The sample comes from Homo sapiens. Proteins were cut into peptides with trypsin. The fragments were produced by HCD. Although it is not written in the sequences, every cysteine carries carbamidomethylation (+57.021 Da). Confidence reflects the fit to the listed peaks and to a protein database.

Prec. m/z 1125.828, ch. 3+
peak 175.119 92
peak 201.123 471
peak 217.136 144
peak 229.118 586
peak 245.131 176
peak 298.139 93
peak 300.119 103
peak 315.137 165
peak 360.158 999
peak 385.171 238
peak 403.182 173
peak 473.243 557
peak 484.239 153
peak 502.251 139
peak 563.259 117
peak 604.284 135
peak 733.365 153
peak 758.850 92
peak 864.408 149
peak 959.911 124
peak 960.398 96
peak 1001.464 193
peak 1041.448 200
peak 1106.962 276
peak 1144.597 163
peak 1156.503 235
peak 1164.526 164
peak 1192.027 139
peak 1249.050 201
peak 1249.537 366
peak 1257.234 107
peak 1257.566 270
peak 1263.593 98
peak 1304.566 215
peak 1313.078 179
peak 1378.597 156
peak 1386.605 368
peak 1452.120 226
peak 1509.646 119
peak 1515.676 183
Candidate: DIMLMFQNAVMYNSSDHDVYHMAVEMQR - high
Elemental formula: C144H219N39O45S5
Intensity explained: 72%
Protein: Bromodomain-containing protein 8 (BRD8, Q9H0E9)
Species: Homo sapiens
Measured neutral mass: 3374.462 Da
Matched peaks: 175.119 [y1] | 201.123 [a2] | 217.136 [int(IM-CO)] | 229.118 [b2] | 245.131 [int(IM)] | 360.158 [b3] | 473.243 [b4] | 563.259 [y4] | 604.284 [b5] | 733.365 [y6] | 864.408 [y7] | 959.911 [y16^2] | 1001.464 [y8] | 1041.448 [y17^2] | 1106.962 [y18^2] | 1156.503 [y19^2] | 1164.526 [y9] | 1192.027 [y20^2] | 1249.050 [y21^2] | 1263.593 [y10] | 1304.566 [y22-NH3^2] | 1313.078 [y22^2] | 1386.605 [y23^2] | 1452.120 [y24^2] | 1515.676 [y12]